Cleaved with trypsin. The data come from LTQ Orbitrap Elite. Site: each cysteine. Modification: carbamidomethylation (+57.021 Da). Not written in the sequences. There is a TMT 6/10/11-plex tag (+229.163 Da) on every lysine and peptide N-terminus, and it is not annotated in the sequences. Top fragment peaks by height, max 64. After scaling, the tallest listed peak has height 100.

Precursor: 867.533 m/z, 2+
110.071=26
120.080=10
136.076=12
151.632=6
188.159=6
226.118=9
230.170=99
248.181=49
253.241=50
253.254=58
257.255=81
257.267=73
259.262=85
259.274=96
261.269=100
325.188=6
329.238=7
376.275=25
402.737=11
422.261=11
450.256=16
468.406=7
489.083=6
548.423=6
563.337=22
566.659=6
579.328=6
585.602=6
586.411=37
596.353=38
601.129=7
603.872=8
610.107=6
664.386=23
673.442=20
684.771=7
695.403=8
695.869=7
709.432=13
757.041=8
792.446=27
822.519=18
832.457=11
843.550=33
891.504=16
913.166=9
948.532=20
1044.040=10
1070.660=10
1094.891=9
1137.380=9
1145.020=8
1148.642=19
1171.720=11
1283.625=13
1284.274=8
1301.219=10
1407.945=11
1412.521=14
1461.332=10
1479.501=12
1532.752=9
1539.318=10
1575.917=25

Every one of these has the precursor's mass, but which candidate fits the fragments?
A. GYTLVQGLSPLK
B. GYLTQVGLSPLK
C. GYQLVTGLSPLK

Chosen: B (GYLTQVGLSPLK). Matches (b and y ions) = 10 for A, 13 for B and 8 for C.

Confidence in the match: 99%
Assigned peaks: 376.275: y1 | 586.411: y3 | 673.442: y4 | 843.550: y6 | 1070.660: y8 | 1171.720: y9 | 450.256: b2 | 563.337: b3 | 664.386: b4 | 792.446: b5 | 891.504: b6 | 948.532: b7 | 1148.642: b9 | 422.261: a2 | 136.076: imm(Y) | 230.170: cleaved tag